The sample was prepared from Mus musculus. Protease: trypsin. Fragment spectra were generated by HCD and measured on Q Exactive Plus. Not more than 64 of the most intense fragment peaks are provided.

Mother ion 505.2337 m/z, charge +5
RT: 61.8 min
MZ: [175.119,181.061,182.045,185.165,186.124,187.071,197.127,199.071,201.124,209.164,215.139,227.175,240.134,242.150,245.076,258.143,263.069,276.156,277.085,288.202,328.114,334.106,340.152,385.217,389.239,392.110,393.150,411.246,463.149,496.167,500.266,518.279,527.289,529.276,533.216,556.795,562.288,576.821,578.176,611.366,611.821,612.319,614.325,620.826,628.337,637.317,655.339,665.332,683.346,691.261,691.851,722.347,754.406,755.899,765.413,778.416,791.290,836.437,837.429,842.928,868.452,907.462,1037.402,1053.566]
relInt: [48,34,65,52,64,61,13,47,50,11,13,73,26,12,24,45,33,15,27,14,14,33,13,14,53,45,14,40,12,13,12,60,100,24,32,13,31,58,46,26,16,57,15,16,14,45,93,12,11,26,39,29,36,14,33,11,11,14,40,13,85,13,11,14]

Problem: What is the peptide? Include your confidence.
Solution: ADM(ox)EDLM(ox)SSKDDVGKNVHELEK
Confidence: very high, 99%

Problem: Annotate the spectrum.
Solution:
186.124,internal-GK
187.071,b_2
245.076,internal-ED
258.143,y_2-H2O
263.069,internal-DM(ox)
276.156,y_2
277.085,internal-M(ox)E
334.106,b_3
389.239,y_3
392.110,internal-DM(ox)E
463.149,b_4
500.266,y_4-H2O
518.279,y_4
527.289,y_9^2
562.288,y_15^3
576.821,y_10^2
578.176,b_5
655.339,y_5
691.261,b_6
691.851,y_12^2
754.406,y_6
755.899,y_13^2
842.928,y_15^2
868.452,y_7
1053.566,y_9